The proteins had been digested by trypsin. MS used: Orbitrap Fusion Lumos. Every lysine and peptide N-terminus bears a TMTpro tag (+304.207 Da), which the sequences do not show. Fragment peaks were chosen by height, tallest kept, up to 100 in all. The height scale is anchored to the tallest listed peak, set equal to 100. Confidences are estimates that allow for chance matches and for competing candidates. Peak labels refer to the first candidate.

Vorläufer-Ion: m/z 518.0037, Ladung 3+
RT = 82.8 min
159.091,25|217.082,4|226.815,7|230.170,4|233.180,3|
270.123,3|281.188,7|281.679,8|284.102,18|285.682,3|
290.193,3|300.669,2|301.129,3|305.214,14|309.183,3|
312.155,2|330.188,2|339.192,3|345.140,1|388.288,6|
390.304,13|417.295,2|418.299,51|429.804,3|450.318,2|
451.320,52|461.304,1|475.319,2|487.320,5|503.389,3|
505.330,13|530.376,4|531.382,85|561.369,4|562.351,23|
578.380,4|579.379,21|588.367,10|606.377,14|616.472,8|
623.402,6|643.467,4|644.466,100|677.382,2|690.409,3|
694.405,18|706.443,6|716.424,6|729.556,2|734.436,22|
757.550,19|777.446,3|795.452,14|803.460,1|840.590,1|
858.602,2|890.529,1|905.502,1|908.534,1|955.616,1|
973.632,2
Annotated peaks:
y1 +K 451.320
y2 +Q 579.379
y2++ 290.193
y3 +D 694.405
y4 +T 795.452
y5 +L 908.534
b1 +L 418.299
b2 +L 531.382
b3 +L 644.466
b4 +L 757.550
b5 +T 858.602
b6 +D 973.632
y2-H2O 561.369
y2-NH3 562.351
y2-NH3++ 281.679
y3-NH3 677.382
y3-NH3++ 339.192
y4-H2O 777.446
y5-H2O 890.529
b5-H2O 840.590
b6-H2O 955.616
a1 390.304
a2 503.389
a3 616.472
a4 729.556
TD internal 217.082
TDQ internal 345.140
intact tag 305.214
Top candidate: LLLLTDQK
Confidence: 99%
Precursor mass error: -0.0 ppm; Share of listed intensity explained: 70%; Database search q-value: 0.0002; Observed mass: 1550.989 Da